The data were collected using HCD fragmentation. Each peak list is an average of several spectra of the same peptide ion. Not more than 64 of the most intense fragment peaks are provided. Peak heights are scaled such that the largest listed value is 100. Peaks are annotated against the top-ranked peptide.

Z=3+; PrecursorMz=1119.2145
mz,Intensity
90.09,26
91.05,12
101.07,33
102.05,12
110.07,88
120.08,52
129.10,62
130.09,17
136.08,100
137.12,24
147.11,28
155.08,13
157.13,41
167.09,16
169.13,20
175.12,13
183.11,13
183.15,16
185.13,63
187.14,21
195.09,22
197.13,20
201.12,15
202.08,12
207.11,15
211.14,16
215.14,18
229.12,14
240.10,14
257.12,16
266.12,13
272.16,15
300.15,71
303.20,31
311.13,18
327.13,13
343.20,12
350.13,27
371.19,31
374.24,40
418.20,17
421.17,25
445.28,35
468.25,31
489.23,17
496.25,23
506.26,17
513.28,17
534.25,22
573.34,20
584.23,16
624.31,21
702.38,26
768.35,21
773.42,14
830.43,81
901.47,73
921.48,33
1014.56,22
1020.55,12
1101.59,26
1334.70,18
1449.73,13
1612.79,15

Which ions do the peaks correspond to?
147.11 [y1]; 303.20 [y3]; 374.24 [y4]; 445.28 [y5]; 573.34 [y6]; 702.38 [y7]; 773.42 [y8]; 830.43 [y9]; 901.47 [y10]; 1014.56 [y11]; 1101.59 [y12]; 185.13 [b2]; 300.15 [b3]; 371.19 [b4]; 534.25 [b5]; 768.35 [b7]; 129.10 [y1-H2O]; 130.09 [y1-NH3]; 157.13 [a2]; 272.16 [a3]; 343.20 [a4]; 506.26 [a5]; 183.11 [internal-SL-H2O]; 201.12 [internal-SL]; 202.08 [internal-SN]; 229.12 [internal-LD]; 257.12 [internal-QQ]; 327.13 [internal-YY]; 350.13 [internal-DAY]; 101.07 [imm(Q)]; 102.05 [imm(E)]; 136.08 [imm(Y)]

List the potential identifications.
#1 ALDAYYALQQKVSDAASNDTESLAGAEQAAGVK: secure

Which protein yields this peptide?
Periplasmic chaperone PpiD (ppiD, P0ADY1), residues 380 to 412.

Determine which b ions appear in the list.
b2, b3, b4, b5 and b7.

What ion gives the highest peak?
The peak at m/z 136.08 is imm(Y): the immonium ion of tyrosine.